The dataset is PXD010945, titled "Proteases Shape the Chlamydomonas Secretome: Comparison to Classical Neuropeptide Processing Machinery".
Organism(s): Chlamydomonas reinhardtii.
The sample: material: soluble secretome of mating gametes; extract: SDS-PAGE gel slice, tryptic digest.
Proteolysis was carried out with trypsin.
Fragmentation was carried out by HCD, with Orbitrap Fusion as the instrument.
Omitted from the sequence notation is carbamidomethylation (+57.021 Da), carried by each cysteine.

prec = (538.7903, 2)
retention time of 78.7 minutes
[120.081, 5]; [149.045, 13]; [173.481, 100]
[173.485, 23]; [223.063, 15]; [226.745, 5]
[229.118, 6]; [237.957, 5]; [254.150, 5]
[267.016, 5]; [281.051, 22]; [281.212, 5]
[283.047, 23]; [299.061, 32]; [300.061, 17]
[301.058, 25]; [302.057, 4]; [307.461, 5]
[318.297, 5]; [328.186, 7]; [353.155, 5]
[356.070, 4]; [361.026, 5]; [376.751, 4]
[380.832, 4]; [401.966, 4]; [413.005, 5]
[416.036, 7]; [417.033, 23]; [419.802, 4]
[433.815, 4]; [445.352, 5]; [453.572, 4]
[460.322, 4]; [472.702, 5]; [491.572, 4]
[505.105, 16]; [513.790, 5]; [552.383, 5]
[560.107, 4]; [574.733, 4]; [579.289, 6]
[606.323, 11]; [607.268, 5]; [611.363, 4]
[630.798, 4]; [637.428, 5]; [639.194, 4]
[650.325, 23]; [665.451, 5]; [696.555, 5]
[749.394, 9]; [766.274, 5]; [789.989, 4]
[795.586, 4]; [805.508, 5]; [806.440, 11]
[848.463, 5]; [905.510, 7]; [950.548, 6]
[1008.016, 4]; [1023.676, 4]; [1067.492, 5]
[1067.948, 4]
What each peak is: y5 at 579.29; y6 +A at 650.33; y7 +V at 749.39; y8 +V at 848.46; b2 +ID at 229.12; b3 +V at 328.19; imm. F at 120.08
Assignment: IDVVAGFEAR
Match confidence: highly likely, 90%
Modifications: none; Elemental formula: C48H77N13O15; Calculated mass: 1075.5662 Da; Bonds covered: 4 of 9; Source protein: adenine phosphoribosyltransferase (CHLRE_17g704850v5, A8IPS8); Residues: 57-66; Residues whose order the peaks leave open: I1-D2, G6-R10